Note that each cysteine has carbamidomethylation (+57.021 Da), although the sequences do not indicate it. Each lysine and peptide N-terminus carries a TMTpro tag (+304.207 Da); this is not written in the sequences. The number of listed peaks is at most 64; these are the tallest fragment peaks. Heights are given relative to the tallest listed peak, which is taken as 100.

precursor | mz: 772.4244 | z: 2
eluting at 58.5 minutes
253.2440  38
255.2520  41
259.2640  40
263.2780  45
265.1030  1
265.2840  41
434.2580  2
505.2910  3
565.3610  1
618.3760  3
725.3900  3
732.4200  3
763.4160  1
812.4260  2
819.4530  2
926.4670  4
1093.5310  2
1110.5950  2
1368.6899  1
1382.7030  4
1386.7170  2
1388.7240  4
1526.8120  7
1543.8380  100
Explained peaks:
565.3610: y2+
725.3900: y3+
812.4260: y4+
926.4670: y5+
1110.5950: y7+
434.2580: b1+
505.2910: b2+
618.3760: b3+
732.4200: b4+
819.4530: b5+
1093.5310: b7+
763.4160: prec-H2O++
1543.8380: prec+
Potential peptides:
1) EALNSCNK | probable
Modifications: only the fixed ones
Theoretical neutral mass: 1542.8321 Da
Precursor error: +1.4 ppm
Intensity explained: 36%
Bond coverage: 7 of 7
Measured neutral mass: 1542.834 Da
Residues whose order the peaks leave open: none

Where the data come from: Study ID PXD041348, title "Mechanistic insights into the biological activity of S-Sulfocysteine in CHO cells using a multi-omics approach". The sample is from Cricetulus griseus. Sample conditions: run type: fraction series; strain: CHO-K1 GS; material: cells; extract: tryptic peptides, high pH reversed-phase fraction; fraction: fraction 2. The enzyme used for digestion was trypsin. Data acquired on timsTOF Pro.